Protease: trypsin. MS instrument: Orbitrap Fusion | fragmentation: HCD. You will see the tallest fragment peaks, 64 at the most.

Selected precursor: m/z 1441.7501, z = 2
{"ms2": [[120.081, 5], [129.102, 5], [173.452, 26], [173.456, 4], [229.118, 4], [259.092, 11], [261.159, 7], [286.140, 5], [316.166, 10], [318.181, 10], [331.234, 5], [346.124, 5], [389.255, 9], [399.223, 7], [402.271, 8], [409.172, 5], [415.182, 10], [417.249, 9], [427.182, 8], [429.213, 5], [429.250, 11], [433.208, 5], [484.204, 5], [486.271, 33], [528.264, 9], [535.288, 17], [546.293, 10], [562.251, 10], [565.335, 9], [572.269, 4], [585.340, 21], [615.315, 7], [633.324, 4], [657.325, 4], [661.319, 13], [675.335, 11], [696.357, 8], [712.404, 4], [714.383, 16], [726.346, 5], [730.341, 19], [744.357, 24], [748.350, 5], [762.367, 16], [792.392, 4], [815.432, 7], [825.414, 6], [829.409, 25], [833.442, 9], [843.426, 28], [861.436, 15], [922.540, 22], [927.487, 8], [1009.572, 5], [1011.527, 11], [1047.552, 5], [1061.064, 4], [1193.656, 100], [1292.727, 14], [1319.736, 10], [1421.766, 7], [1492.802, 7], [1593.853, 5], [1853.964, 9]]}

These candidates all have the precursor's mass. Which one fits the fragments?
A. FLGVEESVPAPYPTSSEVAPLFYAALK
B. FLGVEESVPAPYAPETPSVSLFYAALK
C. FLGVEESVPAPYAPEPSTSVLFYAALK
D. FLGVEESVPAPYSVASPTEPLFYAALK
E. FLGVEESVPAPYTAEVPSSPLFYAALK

It is E, FLGVEESVPAPYTAEVPSSPLFYAALK. Matched b and y fragment ions: 17 for A, 16 for B, 16 for C, 17 for D and 22 for E.

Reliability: 99%
Peak annotations: y11 at 1193.66; b8-H2O at 843.43; b7-H2O at 744.36; y8 at 922.54; b7 at 762.37; b8 at 861.44; y12 at 1292.73; int PYTAEV at 661.32; y19^2 at 1011.53; b6 at 675.34; int EE at 259.09; b5 at 546.29; int GVEE at 415.18; b3 at 318.18; int PYTAE at 562.25; a4 at 389.26; b4 at 417.25; y17 at 1853.96; a8 at 833.44; y5 at 565.34; y17^2 at 927.49; y4 at 402.27; b2 at 261.16; int LGVE at 399.22; y14 at 1492.80; y13 at 1421.77; F immonium at 120.08; y9 at 1009.57; y15 at 1593.85; y3 at 331.23; int APYT at 433.21; int GVE at 286.14; int PAPY at 429.21; y1-H2O at 129.10; int EES at 346.12; y20^2 at 1061.06; b6-H2O at 657.33; y6 at 712.40; int VE at 229.12